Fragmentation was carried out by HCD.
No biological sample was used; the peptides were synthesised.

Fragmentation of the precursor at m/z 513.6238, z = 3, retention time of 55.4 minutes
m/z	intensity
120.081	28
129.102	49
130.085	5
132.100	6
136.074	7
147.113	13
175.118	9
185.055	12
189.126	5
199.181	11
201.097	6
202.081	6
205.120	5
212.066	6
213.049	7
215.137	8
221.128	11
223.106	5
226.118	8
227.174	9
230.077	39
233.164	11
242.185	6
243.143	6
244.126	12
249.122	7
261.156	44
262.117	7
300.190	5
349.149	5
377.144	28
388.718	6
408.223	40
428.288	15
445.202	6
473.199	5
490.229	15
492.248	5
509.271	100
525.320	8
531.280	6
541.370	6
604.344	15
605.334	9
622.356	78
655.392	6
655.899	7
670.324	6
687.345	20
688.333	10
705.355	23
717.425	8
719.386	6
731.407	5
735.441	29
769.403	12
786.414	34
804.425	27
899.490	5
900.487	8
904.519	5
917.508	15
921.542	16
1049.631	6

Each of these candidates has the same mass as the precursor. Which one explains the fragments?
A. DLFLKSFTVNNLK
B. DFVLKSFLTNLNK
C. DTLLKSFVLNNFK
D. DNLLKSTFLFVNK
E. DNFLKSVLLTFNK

Choice E, DNFLKSVLLTFNK. The matched b and y ions number 1 for A, 2 for B, 3 for C, 4 for D and 16 for E.

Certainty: 0.99
Identified fragments: 147.113 y(1), 261.156 y(2), 408.223 y(3), 509.271 y(4), 622.356 y(5), 735.441 y(6), 921.542 y(8), 1049.631 y(9), 525.320 y(9)(2+), 655.392 y(11)(2+), 230.077 b(2), 377.144 b(3), 490.229 b(4), 705.355 b(6), 804.425 b(7), 917.508 b(8), 129.102 y(1)-18, 130.085 y(1)-17, 243.143 y(2)-18, 244.126 y(2)-17, 492.248 y(4)-17, 604.344 y(5)-18, 605.334 y(5)-17, 717.425 y(6)-18, 904.519 y(8)-17, 212.066 b(2)-18, 213.049 b(2)-17, 473.199 b(4)-17, 687.345 b(6)-18, 688.333 b(6)-17, 786.414 b(7)-18, 899.490 b(8)-18, 900.487 b(8)-17, 202.081 a(2), 349.149 a(3), 199.181 int LL-28, 215.137 int LT, 221.128 int TF-28, 227.174 int LL, 242.185 int LK, 249.122 int TF, 262.117 int NF, 300.190 int SVL, 428.288 int LKSV, 120.081 F immonium, 655.899 y(11)(2+) isotope